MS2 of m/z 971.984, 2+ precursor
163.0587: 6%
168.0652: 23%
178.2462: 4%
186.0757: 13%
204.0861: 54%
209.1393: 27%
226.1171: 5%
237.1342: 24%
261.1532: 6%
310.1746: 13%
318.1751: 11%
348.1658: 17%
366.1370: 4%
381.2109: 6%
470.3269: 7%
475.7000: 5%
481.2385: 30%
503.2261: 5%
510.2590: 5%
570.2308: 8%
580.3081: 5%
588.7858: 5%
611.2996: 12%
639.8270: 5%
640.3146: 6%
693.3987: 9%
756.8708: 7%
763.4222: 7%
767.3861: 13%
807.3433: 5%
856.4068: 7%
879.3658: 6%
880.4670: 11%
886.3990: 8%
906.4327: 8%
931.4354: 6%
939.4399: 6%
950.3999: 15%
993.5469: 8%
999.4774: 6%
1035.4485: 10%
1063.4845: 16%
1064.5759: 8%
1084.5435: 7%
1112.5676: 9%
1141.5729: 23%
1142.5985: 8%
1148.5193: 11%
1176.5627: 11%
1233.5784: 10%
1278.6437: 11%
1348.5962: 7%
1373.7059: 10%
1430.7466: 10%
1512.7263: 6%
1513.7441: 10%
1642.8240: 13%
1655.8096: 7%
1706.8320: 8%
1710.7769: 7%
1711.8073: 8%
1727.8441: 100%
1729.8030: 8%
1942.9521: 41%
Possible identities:
  HVEM(+15.99)GPPDAILGVTEAYK (99%)
Modifications: oxidation on M4; Monoisotopic mass: 1941.9506 Da; Bonds covered: 12 of 17; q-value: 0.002; Measured neutral mass: 1941.953 Da; Cleavage: one end was not made by the enzyme
Explained peaks: 310.1746 y2; 381.2109 y3; 510.2590 y4; 611.2996 y5; 767.3861 y7; 880.4670 y8; 993.5469 y9; 1064.5759 y10; 1373.7059 y13; 1430.7466 y14; 1706.8320 y16; 237.1342 b2; 570.2308 b5; 879.3658 b8; 950.3999 b9; 475.7000 b9++; 1063.4845 b10; 1176.5627 b11; 588.7858 b11++; 1233.5784 b12; 1642.8240 y16-CH4SO; 348.1658 b3-H2O; 886.3990 b9-CH4SO; 999.4774 b10-CH4SO; 1112.5676 b11-CH4SO; 209.1393 a2; 1942.9521 parent

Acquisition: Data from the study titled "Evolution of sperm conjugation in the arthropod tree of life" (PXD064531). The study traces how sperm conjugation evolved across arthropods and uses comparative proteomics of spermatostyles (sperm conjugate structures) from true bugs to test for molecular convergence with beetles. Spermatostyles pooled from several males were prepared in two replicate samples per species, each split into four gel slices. The sample: organism: Lepyronia quadrangularis; material: spermatostyles (pooled from several males); extract: SDS-PAGE gel slice, in-gel tryptic digest; fraction: gel slice 3. Protease used: trypsin. Mass spectrometer: Orbitrap Fusion Lumos.